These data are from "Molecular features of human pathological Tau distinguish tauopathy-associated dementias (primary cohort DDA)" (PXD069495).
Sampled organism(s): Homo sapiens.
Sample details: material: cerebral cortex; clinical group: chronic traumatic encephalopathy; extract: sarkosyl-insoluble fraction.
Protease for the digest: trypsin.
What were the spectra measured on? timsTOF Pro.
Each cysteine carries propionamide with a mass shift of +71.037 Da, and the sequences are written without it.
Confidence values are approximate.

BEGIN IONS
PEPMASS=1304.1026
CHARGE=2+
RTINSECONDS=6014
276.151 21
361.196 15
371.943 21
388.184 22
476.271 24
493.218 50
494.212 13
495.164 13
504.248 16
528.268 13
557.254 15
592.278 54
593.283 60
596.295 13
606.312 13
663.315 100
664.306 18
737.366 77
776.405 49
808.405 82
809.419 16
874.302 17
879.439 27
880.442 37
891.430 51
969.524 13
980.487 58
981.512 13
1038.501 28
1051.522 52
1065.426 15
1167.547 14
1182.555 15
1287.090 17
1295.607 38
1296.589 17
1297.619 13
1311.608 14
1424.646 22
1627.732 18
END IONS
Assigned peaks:
y_2	276.151
y_4	476.271
b_3	494.212
b_5	664.306
y_7	737.366
y_8	808.405
y_9	879.439
y_10	980.487
y_11	1051.522
y_12	1182.555
b_10	1296.589
y_13	1311.608
b_13	1627.732
Proposed peptide: (carb)-LCYVALDFEQEMATAASSSSLEK 85%; something else 15%
Modified residues: carbamylation on the N-terminus; Error: +1.0 ppm; Share of listed intensity explained: 37%; Backbone bonds with an ion: 11 of 22; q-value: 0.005